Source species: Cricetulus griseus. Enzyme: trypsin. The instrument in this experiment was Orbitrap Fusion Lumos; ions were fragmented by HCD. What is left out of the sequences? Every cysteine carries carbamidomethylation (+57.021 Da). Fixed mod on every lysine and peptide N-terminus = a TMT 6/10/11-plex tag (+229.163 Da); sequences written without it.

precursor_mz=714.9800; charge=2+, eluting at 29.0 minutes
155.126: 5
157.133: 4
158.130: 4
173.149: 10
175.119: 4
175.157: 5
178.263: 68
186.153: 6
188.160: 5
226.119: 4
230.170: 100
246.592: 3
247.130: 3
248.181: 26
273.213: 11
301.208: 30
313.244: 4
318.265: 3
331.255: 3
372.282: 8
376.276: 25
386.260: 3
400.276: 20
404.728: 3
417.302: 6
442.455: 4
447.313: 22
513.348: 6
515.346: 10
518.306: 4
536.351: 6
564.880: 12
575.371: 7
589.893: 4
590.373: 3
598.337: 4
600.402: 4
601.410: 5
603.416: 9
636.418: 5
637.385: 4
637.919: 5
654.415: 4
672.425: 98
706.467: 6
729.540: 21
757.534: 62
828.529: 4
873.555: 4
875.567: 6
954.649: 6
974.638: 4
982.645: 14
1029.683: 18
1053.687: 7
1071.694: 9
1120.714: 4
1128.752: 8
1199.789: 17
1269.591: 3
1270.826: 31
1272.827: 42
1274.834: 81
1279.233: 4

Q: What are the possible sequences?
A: AVKPQAK (confidence 99%)

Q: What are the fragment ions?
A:
| m/z | ion |
|---|---|
| 230.170 | whole tag |
| 672.425 | y4 |
| 757.534 | b3 |
| 301.208 | b1 |
| 376.276 | y1 |
| 447.313 | y2 |
| 729.540 | a3 |
| 400.276 | b2 |
| 1029.683 | y5 |
| 982.645 | b5 |
| 564.880 | y6++ |
| 273.213 | a1 |
| 515.346 | y5++ |
| 1128.752 | y6 |
| 372.282 | a2 |
| 575.371 | y3 |
| 1053.687 | b6 |
| 706.467 | prec-NH3++ |
| 954.649 | a5 |
| 226.119 | int PQ |
| 654.415 | y4-H2O |

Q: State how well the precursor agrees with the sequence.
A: Calculation gives m/z 714.9789, hence an error of +1.5 ppm.

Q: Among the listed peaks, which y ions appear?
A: y1, y2, y3, y4, y5 and y6.

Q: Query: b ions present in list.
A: b1, b2, b3, b5 and b6.

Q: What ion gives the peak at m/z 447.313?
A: It is y2 at m/z 447.313: the last 2 residues (AK), charge 1+.